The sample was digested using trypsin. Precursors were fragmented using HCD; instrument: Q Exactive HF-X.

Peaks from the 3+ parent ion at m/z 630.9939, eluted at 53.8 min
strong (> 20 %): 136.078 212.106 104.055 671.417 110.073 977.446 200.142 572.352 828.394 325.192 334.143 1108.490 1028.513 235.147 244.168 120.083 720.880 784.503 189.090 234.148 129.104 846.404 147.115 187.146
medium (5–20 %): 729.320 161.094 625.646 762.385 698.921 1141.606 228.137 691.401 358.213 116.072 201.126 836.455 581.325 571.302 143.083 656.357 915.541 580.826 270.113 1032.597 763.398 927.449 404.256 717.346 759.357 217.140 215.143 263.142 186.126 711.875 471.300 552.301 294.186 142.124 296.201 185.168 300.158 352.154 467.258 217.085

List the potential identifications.
STYVEGLLTVVHDQDSK
P(correct): 99%

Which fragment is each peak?
110.073,immonium H
129.104,y1-H2O
136.078,immonium Y
147.115,y1
161.094,a2
189.090,b2
234.148,y2
300.158,int(EGL)
334.143,b3-H2O
352.154,b3
571.302,y10(2+)
656.357,y12(2+)
711.875,y13-H2O(2+)
720.880,y13(2+)
729.320,y6
828.394,y7
1028.513,y9
1141.606,y10
Likely also present: DRTGLTDSMMIVTINPK (3+, m/z 631.33): y2 244.168, y3 358.213, y4 471.300, y6 671.417, y7 784.503, b8 846.404, y8 915.541, b9 977.446, b10 1108.490